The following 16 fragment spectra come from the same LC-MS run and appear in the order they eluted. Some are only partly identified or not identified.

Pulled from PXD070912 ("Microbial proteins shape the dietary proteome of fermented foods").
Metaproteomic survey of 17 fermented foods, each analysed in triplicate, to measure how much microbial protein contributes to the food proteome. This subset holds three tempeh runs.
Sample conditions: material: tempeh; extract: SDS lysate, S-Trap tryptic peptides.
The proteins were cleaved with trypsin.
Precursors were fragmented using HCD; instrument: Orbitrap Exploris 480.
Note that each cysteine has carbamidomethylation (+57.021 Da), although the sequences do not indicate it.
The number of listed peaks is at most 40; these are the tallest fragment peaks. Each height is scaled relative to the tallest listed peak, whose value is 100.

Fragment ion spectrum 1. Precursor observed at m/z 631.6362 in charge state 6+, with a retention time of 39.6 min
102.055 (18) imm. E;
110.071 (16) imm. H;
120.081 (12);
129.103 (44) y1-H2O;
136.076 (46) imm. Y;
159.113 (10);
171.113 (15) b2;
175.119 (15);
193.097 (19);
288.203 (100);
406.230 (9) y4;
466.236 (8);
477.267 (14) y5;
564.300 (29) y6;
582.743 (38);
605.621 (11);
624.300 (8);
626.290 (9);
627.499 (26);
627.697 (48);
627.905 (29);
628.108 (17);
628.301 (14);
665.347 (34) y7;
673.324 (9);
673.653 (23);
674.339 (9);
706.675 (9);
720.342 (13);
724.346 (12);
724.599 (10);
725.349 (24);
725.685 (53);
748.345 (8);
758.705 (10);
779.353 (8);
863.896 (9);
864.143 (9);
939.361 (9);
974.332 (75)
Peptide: LGYGDDTTEKTQTNHKEENTSNEKPSTITSATSAK selected as M+1 20%; LGYGDDTTEKTQTNHKEENTSN(deam)EKPSTITSATSAK 10%; LGYGDDTTEKTQTN(deam)HKEENTSNEKPSTITSATSAK 10%; LGYGDDTTEKTQTNHKEEN(deam)TSNEKPSTITSATSAK 10%; something else 50%

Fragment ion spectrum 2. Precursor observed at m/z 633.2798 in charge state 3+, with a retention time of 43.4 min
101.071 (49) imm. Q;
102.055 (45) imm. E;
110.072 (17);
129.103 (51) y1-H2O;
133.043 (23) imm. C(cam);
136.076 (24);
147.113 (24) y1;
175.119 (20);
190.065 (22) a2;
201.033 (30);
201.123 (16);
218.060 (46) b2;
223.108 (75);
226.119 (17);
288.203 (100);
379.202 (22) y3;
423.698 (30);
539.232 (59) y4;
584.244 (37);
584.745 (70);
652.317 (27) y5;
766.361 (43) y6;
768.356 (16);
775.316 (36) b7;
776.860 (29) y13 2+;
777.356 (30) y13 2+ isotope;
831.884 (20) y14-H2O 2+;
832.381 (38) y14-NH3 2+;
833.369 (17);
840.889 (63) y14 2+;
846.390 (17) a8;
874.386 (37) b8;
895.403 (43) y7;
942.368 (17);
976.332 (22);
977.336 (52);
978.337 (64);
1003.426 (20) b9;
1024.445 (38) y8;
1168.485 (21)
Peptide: GCQTRN(deam)GVEENICTMK 95%
Cleavages seen: 10 of 15 | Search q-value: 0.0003

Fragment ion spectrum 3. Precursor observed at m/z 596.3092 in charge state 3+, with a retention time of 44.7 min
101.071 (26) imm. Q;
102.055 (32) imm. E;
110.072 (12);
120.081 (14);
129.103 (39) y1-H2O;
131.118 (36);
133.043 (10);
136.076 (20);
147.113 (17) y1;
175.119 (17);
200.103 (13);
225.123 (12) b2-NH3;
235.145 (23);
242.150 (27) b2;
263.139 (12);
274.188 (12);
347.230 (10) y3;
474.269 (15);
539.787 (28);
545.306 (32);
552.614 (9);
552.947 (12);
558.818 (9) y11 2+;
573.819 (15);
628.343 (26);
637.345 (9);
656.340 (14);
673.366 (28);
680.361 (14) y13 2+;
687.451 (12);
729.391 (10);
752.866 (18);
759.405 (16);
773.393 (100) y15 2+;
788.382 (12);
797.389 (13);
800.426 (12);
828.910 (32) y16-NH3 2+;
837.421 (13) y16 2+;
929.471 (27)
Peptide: LQGENEGEDKGAIVTVK 90%
Cleavages seen: 6 of 16 | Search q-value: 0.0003 | Termini: one end was not made by the enzyme

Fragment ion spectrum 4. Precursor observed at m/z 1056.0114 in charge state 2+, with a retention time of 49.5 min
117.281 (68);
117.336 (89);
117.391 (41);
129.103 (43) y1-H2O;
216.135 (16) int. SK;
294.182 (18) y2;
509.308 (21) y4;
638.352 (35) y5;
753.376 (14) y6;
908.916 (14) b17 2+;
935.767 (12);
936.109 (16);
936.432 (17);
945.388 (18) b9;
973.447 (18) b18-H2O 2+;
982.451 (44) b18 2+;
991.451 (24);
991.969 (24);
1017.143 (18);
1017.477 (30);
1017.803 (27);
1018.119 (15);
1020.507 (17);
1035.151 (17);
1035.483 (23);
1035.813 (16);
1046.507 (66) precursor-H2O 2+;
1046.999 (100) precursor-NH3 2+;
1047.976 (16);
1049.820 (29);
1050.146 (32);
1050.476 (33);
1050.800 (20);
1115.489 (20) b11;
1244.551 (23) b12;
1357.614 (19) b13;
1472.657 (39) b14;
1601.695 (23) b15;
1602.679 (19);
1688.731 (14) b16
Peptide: SGGERAEEEGIEIDESKFK selected as M+1 99%
Cleavages seen: 9 of 18 | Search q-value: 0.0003

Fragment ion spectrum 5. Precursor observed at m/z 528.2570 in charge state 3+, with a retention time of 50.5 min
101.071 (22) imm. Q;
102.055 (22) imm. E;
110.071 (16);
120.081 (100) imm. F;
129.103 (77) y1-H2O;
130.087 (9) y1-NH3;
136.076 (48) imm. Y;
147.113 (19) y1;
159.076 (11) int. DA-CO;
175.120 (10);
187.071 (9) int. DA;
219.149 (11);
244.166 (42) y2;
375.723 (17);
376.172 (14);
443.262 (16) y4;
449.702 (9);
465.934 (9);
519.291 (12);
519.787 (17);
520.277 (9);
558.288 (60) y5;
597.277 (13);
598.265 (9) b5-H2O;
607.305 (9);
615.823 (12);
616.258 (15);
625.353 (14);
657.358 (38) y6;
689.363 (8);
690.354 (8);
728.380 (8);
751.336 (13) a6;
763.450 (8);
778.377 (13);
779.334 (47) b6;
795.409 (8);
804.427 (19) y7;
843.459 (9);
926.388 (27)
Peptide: N(deam)QRESYFVDAQPK 80%; NQ(deam)RESYFVDAQPK 15%

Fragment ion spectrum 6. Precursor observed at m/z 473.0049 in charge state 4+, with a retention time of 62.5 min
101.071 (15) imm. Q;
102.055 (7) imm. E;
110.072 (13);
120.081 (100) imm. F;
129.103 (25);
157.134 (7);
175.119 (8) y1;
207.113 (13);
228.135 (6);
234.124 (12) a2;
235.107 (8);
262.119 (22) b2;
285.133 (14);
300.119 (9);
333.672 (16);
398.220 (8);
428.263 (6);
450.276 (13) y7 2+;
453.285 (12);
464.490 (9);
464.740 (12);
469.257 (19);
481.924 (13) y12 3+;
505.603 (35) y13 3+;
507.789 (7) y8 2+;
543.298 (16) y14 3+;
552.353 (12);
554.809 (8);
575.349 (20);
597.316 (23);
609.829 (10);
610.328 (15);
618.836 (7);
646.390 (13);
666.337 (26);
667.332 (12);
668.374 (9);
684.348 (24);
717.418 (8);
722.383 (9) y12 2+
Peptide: NFLAGEKDN(deam)VVRQIER 70%; something else 30%

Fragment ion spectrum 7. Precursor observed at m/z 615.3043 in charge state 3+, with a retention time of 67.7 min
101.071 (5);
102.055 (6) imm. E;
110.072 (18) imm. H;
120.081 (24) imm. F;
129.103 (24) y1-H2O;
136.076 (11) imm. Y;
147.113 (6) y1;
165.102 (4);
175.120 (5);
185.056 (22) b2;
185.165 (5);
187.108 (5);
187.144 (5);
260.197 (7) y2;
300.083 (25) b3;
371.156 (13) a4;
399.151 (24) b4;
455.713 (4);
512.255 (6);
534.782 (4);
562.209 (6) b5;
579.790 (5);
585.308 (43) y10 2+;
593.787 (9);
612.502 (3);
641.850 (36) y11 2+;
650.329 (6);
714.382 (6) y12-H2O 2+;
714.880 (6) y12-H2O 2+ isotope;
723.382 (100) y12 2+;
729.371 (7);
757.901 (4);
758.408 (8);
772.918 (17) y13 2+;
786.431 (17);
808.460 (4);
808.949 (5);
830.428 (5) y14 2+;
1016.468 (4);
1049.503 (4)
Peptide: SN(-nh3)DVYLPRDEAFGHLK 40%; something else 60%

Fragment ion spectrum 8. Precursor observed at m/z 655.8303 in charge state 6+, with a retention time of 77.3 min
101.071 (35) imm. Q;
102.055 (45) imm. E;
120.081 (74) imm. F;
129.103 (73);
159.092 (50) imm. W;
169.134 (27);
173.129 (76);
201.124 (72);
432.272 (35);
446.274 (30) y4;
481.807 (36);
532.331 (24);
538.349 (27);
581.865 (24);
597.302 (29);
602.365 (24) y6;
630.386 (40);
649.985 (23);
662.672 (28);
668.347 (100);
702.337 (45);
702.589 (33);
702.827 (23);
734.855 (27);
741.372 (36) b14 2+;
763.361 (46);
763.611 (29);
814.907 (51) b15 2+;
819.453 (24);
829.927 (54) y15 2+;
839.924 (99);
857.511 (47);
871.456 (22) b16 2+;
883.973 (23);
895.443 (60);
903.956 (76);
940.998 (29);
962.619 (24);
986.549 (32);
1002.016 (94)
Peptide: NALKPDNRIESEGGFIETWNPNNKPFQCAGVALSR 60%; something else 40%

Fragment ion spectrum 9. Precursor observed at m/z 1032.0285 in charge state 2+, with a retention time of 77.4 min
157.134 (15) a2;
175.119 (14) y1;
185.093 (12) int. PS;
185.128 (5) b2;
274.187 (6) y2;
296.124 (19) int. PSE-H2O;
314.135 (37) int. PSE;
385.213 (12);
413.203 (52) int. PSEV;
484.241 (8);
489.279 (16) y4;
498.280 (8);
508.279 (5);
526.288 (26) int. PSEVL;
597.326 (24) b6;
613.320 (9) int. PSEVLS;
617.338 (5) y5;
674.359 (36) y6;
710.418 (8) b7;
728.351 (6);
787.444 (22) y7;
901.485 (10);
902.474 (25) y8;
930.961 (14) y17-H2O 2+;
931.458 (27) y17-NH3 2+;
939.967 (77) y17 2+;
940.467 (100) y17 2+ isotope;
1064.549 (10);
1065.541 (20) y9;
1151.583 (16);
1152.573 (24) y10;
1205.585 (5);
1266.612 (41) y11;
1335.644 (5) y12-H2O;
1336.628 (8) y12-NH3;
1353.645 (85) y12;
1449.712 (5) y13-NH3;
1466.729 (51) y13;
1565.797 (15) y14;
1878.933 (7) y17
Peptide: AIPSEVLSNSYN(deam)LGQSQVR 85%; AIPSEVLSN(deam)SYNLGQSQVR 10%
Cleavages seen: 14 of 18 | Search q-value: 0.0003

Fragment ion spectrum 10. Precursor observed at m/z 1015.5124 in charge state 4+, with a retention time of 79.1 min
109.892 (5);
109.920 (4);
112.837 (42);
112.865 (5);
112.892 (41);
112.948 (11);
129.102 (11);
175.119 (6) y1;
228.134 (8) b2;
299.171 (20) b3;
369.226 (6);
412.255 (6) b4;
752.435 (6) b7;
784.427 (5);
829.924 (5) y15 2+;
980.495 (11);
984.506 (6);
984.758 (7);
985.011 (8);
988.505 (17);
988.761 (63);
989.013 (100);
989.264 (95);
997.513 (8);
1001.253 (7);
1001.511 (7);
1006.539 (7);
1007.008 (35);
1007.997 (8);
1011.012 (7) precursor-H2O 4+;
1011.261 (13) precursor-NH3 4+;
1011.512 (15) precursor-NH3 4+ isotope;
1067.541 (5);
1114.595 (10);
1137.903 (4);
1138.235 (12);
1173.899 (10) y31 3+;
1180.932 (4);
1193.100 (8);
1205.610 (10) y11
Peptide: LNALKPDNRIESEGGFIETW(ox)NPNNKPFQCAGVALSR 20%; LNALKP(ox)DNRIESEGGFIETWNPNNKPFQCAGVALSR 5%; LNALKPDNRIESEGGFIETWNP(ox)NNKPFQCAGVALSR 5%; something else 70%

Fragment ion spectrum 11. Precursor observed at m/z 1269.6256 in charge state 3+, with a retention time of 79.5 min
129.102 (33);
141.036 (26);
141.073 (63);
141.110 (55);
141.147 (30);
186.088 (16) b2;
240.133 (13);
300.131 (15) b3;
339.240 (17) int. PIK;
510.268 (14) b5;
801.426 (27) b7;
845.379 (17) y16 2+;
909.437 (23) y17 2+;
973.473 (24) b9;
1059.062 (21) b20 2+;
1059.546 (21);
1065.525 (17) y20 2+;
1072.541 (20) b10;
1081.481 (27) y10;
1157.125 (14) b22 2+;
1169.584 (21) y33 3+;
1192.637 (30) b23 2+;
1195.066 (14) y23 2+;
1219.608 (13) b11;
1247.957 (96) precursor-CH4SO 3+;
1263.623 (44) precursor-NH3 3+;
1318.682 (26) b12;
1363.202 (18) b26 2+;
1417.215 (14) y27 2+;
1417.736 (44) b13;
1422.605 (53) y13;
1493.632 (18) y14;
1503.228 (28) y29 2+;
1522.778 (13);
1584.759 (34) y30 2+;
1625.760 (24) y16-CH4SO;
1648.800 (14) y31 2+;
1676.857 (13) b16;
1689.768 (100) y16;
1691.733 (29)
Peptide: GQNPIKYGDVFVVSGDLAQKPVAPEDAAMM(ox)QSAEAR selected as M+1 45%; GQNPIKYGDVFVVSGDLAQKPVAPEDAAM(ox)MQSAEAR selected as M+1 40%

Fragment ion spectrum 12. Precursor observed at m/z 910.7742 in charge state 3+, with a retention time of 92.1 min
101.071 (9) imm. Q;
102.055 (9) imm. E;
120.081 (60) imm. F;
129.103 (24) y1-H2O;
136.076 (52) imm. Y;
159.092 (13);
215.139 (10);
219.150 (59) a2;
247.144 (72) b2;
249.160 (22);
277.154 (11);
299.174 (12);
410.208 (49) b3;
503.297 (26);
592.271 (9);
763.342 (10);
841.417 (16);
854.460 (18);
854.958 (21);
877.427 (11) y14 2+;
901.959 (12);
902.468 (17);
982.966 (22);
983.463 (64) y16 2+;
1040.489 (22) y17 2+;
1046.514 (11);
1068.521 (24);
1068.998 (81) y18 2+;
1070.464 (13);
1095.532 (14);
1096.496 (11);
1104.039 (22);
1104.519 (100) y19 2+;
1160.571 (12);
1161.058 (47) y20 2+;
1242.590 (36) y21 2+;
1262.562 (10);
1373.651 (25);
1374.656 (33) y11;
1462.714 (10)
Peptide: VFYLAGNPDIEHPETMQ(deam)QQQQQK 15%; VFYLAGNPDIEHPETMQQ(deam)QQQQK 15%; VFYLAGNPDIEHPETMQQQ(deam)QQQK 10%; VFYLAGNPDIEHPETMQQQQQQ(deam)K 10%; something else 50%

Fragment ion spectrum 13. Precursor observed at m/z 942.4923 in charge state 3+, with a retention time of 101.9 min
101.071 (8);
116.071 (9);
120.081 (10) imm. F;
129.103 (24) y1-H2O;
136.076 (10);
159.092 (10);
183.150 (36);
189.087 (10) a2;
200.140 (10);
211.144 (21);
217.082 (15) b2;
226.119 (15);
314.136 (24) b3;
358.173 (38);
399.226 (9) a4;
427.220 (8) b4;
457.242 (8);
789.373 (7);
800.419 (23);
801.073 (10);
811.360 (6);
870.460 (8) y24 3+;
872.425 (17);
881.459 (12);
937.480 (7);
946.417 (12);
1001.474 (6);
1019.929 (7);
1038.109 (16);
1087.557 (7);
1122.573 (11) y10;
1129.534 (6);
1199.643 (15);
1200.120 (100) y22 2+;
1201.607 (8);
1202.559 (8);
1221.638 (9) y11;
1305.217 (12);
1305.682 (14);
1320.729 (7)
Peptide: SEPIPEANDEPVKVVVGN(deam)SLEDIVFK 50%; something else 50%

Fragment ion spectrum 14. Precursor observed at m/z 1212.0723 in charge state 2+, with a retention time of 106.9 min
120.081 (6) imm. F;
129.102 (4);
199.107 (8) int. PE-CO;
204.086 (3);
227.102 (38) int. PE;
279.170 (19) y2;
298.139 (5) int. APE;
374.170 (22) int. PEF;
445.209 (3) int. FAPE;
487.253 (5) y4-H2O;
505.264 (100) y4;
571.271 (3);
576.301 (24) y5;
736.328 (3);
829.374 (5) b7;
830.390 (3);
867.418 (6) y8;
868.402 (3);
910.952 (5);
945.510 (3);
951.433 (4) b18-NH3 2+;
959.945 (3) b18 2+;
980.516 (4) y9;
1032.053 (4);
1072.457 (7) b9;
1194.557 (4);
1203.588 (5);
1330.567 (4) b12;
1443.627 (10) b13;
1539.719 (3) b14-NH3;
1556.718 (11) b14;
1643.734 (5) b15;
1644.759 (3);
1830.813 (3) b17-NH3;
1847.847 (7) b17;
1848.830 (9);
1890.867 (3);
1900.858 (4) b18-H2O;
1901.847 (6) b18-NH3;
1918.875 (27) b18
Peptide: GKQQEEENEGSNILSGFAPEFL 90%
Cleavages seen: 9 of 21 | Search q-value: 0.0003 | Termini: one end was not made by the enzyme

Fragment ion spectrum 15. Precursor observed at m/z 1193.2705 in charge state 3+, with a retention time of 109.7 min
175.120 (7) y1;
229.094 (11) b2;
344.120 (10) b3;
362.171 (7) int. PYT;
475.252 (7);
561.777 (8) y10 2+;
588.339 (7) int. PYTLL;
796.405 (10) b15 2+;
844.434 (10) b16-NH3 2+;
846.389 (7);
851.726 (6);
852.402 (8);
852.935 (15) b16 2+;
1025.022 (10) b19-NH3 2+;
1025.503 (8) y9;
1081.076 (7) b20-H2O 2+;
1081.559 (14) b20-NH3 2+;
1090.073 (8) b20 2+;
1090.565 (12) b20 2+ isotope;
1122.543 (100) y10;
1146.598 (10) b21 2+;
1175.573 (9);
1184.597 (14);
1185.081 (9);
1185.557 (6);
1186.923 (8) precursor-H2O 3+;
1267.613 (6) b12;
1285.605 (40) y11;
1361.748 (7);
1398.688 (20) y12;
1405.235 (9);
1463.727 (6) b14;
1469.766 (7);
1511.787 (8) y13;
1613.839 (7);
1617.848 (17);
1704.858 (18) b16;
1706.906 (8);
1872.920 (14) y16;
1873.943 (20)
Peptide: NNDPSLQGN(deam)RLGPVQLPYTLLYPSSEEGLTFR selected as M+1 85%; something else 15%
Cleavages seen: 12 of 31

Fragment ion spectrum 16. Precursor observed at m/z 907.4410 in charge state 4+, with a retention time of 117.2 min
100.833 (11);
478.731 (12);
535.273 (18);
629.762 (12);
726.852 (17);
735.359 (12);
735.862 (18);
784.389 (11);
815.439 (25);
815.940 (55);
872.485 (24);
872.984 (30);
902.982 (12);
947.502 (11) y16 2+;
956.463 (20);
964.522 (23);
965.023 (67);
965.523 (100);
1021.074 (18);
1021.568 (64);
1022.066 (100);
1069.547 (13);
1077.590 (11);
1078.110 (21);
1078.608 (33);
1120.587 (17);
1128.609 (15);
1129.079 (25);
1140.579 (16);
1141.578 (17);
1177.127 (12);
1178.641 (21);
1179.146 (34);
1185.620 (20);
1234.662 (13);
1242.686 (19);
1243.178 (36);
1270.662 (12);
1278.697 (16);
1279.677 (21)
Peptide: QQEEENEGSNILSGFAPEFLKEAFGVNM(ox)QIVR 30%; something else 70%